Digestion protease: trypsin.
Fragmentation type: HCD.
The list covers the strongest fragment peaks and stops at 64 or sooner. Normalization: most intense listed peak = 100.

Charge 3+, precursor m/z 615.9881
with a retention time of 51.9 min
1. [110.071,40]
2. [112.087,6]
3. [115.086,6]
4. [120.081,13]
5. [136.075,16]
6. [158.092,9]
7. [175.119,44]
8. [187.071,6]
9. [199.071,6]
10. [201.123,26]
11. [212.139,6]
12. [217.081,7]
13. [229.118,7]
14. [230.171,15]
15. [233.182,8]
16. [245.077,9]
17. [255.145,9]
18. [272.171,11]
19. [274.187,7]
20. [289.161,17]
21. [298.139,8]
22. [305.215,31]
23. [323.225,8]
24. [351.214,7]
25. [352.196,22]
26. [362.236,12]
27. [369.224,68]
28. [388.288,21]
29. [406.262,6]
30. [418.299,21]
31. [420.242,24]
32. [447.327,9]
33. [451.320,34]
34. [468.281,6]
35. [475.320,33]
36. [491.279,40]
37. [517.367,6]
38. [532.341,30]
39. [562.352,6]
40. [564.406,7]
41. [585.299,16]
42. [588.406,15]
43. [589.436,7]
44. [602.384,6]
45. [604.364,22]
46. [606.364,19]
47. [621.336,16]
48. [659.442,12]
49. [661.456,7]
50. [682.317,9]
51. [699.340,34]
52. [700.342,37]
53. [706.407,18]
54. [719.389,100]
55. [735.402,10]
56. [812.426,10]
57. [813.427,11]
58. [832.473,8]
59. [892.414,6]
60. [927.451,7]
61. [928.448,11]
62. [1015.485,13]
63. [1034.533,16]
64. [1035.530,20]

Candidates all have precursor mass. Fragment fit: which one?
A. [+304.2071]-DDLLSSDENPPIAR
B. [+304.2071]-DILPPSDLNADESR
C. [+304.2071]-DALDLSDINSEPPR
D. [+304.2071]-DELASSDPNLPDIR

C, that is, [+304.2071]-DALDLSDINSEPPR. Count of matched b and y ions: 2 for A, 2 for B, 13 for C and 2 for D.

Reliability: very high
What each peak is:
175.119  y1
272.171  y2
369.224  y3
585.299  y5
699.340  y6
812.426  y7
927.451  y8
420.242  b1
491.279  b2
604.364  b3
719.389  b4
832.473  b5
1034.533  b7
158.092  y1-NH3
255.145  y2-NH3
351.214  y3-H2O
352.196  y3-NH3
682.317  y6-NH3
199.071  internal SE-H2O
201.123  internal LS
217.081  internal SE
229.118  internal LD
112.087  imm. R-NH3
305.215  tag ion
1035.530  b7 isotope